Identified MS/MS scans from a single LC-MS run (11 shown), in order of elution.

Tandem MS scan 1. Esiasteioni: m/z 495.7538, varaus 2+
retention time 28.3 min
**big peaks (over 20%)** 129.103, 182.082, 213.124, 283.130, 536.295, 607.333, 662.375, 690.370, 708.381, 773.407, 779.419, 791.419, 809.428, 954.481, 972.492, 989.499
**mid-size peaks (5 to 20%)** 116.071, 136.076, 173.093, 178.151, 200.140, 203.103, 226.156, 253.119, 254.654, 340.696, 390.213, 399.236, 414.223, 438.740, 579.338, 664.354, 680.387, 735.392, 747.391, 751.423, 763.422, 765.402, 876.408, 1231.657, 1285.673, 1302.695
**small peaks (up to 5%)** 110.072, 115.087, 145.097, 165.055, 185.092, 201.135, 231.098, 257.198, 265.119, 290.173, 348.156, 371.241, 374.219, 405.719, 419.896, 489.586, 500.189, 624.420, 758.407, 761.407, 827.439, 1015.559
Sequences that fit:
1. REIHATTY 0.99
What each peak is: [(110.072, "Imm-H"), (136.076, "Imm-Y"), (145.097, "AT-CO internal"), (173.093, "AT internal"), (182.082, "y1"), (185.092, "TT-H2O internal"), (203.103, "TT internal"), (265.119, "y2-H2O"), (283.130, "y2"), (371.241, "a3"), (399.236, "b3"), (536.295, "b4"), (579.338, "a5"), (607.333, "b5"), (680.387, "a6"), (690.370, "b6-H2O"), (708.381, "b6"), (791.419, "b7-H2O"), (809.428, "b7")]

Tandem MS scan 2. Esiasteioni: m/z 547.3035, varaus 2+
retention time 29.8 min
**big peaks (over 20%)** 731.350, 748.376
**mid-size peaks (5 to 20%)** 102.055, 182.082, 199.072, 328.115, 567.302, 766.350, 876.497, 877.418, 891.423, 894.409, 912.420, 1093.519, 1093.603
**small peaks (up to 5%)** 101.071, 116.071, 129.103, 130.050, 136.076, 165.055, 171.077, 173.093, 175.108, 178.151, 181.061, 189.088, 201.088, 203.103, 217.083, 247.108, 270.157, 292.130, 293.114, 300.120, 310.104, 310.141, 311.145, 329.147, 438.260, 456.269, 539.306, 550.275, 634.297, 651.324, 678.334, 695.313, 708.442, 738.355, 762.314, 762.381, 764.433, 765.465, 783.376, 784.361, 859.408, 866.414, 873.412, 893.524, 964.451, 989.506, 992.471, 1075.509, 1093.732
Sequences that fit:
1. AEQGPILTKH 0.90
What each peak is: [(101.071, "Imm-Q"), (102.055, "Imm-E"), (173.093, "a2"), (201.088, "b2"), (329.147, "b3"), (438.260, "y8-H2O(2+)"), (708.442, "y6"), (765.465, "y7"), (876.497, "y8-NH3"), (893.524, "y8"), (1093.603, "precursor")]
Probably co-isolated: ESEPGRGAQY/2 at m/z 547.25, with y1 182.082, b2 217.083, y2 310.141, y6 651.324, y7 748.376, b8 784.361, y8 877.418, b9 912.420, y9 964.451

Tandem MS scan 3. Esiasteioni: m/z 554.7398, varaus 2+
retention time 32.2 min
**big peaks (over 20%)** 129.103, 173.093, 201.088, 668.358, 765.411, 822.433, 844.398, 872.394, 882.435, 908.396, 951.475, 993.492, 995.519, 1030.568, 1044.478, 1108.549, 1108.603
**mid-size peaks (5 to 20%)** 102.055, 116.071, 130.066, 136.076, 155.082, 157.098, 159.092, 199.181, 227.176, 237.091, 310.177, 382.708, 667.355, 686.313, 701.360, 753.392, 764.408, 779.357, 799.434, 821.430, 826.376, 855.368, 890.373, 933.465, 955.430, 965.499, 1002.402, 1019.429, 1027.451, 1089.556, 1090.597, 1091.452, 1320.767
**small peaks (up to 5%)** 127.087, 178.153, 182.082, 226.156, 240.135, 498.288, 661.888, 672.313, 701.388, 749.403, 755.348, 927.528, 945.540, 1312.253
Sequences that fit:
1. AEEKNNWM[+15.9949]A 0.99
What each peak is: [(102.055, "Imm-E"), (159.092, "Imm-W"), (173.093, "a2"), (201.088, "b2"), (237.091, "y2"), (686.313, "b6"), (779.357, "y6"), (844.398, "a7"), (855.368, "b7-NH3"), (872.394, "b7"), (908.396, "y7"), (955.430, "b8-CH4SO"), (1002.402, "b8-NH3"), (1019.429, "b8")]

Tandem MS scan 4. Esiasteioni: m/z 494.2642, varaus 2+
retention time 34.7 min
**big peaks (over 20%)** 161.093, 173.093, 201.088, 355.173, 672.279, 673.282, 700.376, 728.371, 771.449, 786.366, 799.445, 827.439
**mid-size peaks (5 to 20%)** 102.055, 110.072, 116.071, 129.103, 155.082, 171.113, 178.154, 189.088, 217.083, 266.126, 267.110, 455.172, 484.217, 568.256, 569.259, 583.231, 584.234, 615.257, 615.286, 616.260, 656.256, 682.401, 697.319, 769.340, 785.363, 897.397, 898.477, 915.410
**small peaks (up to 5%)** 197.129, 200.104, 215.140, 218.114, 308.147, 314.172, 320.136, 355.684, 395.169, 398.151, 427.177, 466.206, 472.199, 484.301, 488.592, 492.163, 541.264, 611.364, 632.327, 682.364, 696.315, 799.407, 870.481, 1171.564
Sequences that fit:
1. SEGARNIVAA 0.98
What each peak is: [(102.055, "Imm-E"), (161.093, "y2"), (189.088, "a2"), (217.083, "b2"), (308.147, "b6(2+)"), (355.684, "b7-H2O(2+)"), (484.217, "b5-NH3"), (615.286, "b6"), (700.376, "a7"), (728.371, "b7"), (771.449, "y8"), (799.445, "a8"), (827.439, "b8"), (870.481, "a9"), (898.477, "b9")]
Probably co-isolated: AELGMEHQA/2 at m/z 493.22, with b2 201.088, y2 218.114, b3 314.172, y3 355.173, y5 615.257, y6 672.279, y7 785.363

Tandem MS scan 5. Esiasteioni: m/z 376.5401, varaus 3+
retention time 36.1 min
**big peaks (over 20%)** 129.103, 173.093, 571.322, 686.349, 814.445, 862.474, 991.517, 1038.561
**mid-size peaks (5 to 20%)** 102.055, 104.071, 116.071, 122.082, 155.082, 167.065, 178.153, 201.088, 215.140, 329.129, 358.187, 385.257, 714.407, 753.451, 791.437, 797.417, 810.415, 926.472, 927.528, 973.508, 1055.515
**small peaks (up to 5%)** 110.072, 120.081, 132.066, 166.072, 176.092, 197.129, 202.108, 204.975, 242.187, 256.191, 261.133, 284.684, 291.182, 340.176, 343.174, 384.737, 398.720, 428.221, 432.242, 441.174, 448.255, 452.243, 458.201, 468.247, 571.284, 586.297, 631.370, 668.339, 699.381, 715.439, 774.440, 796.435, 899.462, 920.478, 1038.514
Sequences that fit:
1. AEIKDGERLP 0.99
What each peak is: [(102.055, "Imm-E"), (116.071, "y1"), (173.093, "a2"), (201.088, "b2"), (242.187, "IK internal"), (343.174, "GER internal"), (385.257, "y3"), (398.720, "y7-H2O(2+)"), (458.201, "DGER internal"), (571.322, "y5"), (668.339, "y6-H2O"), (686.349, "y6"), (796.435, "y7-H2O"), (797.417, "y7-NH3"), (814.445, "y7"), (899.462, "b8"), (927.528, "y8"), (1038.561, "y9-H2O")]

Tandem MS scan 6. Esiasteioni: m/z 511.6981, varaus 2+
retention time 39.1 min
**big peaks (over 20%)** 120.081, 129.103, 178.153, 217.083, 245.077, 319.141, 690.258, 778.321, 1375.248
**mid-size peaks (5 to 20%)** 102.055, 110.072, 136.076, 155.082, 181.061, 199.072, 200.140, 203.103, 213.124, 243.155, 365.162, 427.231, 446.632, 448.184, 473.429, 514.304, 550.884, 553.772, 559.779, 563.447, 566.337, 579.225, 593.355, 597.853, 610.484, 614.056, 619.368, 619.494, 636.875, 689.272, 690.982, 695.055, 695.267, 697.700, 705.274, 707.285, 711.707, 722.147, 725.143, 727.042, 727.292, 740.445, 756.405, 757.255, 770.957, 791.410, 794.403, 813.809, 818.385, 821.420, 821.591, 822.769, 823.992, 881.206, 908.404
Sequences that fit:
1. DEAQMEHY 0.99
What each peak is: [(102.055, "Imm-E"), (110.072, "Imm-H"), (136.076, "Imm-Y"), (217.083, "a2"), (245.077, "b2"), (319.141, "y2"), (448.184, "y3"), (579.225, "y4"), (689.272, "y5-H2O"), (690.258, "y5-NH3"), (707.285, "y5"), (778.321, "y6")]

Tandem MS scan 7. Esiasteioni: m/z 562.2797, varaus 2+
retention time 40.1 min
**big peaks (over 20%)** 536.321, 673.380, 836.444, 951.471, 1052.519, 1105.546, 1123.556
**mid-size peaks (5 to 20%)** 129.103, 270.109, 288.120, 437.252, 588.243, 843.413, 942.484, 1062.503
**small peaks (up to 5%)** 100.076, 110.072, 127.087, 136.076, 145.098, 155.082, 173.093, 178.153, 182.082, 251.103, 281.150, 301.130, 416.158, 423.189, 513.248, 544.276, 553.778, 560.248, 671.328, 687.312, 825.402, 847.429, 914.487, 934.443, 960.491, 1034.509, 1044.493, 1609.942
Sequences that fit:
1. ATDYHVRVY 0.99
What each peak is: [(110.072, "Imm-H"), (136.076, "Imm-Y"), (145.098, "a2"), (155.082, "b2-H2O"), (173.093, "b2"), (182.082, "y1"), (270.109, "b3-H2O"), (281.150, "y2"), (288.120, "b3"), (301.130, "YH internal"), (416.158, "DYH internal"), (437.252, "y3"), (536.321, "y4"), (560.248, "a5"), (588.243, "b5"), (673.380, "y5"), (687.312, "b6"), (825.402, "b7-H2O"), (836.444, "y6"), (843.413, "b7"), (914.487, "a8"), (934.443, "y7-NH3"), (942.484, "b8"), (951.471, "y7"), (1034.509, "y8-H2O"), (1052.519, "y8"), (1123.556, "precursor")]

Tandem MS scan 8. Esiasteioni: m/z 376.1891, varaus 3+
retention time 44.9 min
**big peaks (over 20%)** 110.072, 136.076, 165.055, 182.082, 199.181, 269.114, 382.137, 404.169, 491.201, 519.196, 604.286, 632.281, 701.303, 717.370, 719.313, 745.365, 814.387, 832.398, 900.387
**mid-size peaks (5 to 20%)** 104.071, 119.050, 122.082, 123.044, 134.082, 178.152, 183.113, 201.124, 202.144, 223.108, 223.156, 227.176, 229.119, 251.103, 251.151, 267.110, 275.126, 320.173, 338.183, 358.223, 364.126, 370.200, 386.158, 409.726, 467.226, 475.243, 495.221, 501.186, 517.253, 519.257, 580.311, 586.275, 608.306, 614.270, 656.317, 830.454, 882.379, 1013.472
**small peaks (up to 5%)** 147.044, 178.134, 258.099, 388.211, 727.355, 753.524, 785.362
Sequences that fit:
1. LLDEHHISY 0.99
What each peak is: [(110.072, "Imm-H"), (136.076, "Imm-Y"), (182.082, "y1"), (199.181, "a2"), (227.176, "b2"), (251.103, "y2-H2O"), (269.114, "y2"), (320.173, "HIS-H2O internal"), (338.183, "HIS internal"), (364.126, "DEH-H2O internal"), (382.137, "DEH internal"), (386.158, "EHH-H2O internal"), (388.211, "HHI internal"), (404.169, "EHH internal"), (475.243, "HHIS internal"), (495.221, "LDEH internal"), (517.253, "EHHI internal"), (519.196, "DEHH internal"), (519.257, "y4"), (580.311, "a5"), (608.306, "b5"), (656.317, "y5"), (717.370, "a6"), (727.355, "b6-H2O"), (745.365, "b6"), (785.362, "y6"), (882.379, "y7-H2O"), (900.387, "y7"), (1013.472, "y8")]

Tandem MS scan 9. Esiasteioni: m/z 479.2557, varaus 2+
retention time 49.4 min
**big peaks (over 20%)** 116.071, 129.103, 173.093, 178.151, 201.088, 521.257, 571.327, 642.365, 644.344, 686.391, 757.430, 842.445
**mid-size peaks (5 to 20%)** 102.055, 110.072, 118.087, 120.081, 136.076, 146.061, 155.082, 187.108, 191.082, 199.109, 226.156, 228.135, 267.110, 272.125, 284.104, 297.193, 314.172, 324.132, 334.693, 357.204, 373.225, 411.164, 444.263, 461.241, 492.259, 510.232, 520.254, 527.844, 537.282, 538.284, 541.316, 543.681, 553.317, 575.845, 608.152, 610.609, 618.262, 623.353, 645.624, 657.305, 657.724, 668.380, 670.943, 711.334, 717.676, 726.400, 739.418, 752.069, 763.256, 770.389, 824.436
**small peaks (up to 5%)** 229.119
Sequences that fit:
1. AEAPKFPTP 0.99
What each peak is: [(102.055, "Imm-E"), (116.071, "y1"), (120.081, "Imm-F"), (173.093, "a2"), (199.109, "y2-H2O"), (201.088, "b2"), (226.156, "PK internal"), (272.125, "b3"), (297.193, "APK internal"), (314.172, "y3"), (334.693, "y6-H2O(2+)"), (373.225, "PKF internal"), (444.263, "APKF internal"), (461.241, "y4"), (571.327, "y5-H2O"), (644.344, "b6"), (668.380, "y6-H2O"), (686.391, "y6"), (739.418, "y7-H2O"), (757.430, "y7"), (824.436, "b8-H2O"), (842.445, "b8")]

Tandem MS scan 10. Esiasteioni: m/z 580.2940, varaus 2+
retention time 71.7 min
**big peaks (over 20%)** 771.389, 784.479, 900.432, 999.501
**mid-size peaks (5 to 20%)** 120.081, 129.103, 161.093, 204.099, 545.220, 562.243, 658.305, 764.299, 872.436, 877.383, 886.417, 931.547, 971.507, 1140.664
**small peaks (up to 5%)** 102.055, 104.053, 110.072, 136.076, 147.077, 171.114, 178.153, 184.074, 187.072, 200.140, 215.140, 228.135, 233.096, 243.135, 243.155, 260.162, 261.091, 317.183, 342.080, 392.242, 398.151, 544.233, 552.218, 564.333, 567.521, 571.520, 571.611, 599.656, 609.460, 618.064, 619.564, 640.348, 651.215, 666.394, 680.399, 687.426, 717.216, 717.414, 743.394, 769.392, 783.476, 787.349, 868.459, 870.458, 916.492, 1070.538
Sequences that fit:
1. MEHFLLEVAA 0.99
What each peak is: [(102.055, "Imm-E"), (104.053, "Imm-M"), (110.072, "Imm-H"), (120.081, "Imm-F"), (161.093, "y2"), (171.114, "VA internal"), (215.140, "LE-CO internal"), (233.096, "a2"), (243.135, "LE internal"), (260.162, "y3"), (261.091, "b2"), (398.151, "b3"), (545.220, "b4"), (658.305, "b5"), (743.394, "a6"), (771.389, "b6"), (872.436, "a7"), (900.432, "b7"), (971.507, "a8"), (999.501, "b8"), (1070.538, "b9")]

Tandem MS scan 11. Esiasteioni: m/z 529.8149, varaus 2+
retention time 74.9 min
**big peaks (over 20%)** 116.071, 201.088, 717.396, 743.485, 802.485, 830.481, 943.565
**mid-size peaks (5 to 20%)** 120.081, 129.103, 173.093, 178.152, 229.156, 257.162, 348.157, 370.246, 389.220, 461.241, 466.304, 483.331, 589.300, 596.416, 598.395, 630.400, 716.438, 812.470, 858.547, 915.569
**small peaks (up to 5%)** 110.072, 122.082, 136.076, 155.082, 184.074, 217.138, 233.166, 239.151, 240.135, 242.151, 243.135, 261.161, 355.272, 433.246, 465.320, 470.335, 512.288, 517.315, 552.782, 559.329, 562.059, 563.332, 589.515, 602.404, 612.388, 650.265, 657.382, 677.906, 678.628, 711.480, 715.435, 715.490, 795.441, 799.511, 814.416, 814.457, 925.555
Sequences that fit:
1. AEFLQKLLP 0.99
What each peak is: [(116.071, "y1"), (120.081, "Imm-F"), (173.093, "a2"), (201.088, "b2"), (229.156, "y2"), (233.166, "FL-CO internal"), (242.151, "LQ internal"), (257.162, "QK internal"), (261.161, "FL internal"), (348.157, "b3"), (355.272, "KLL internal"), (370.246, "LQK internal"), (389.220, "FLQ internal"), (433.246, "a4"), (461.241, "b4"), (470.335, "y4"), (483.331, "LQKL internal"), (517.315, "FLQK internal"), (589.300, "b5"), (598.395, "y5"), (711.480, "y6"), (717.396, "b6"), (802.485, "a7"), (812.470, "b7-H2O"), (830.481, "b7"), (858.547, "y7"), (915.569, "a8"), (925.555, "b8-H2O"), (943.565, "b8")]

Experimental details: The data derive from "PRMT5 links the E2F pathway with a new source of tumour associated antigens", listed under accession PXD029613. The sample analysed here came from Homo sapiens. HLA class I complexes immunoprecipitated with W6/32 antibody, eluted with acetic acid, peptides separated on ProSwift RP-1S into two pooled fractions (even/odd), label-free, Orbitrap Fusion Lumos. Sample details: strain: HCT116; material: colon cancer cells. Enzyme field: none; sample not digested. Instrument | Orbitrap Fusion Lumos.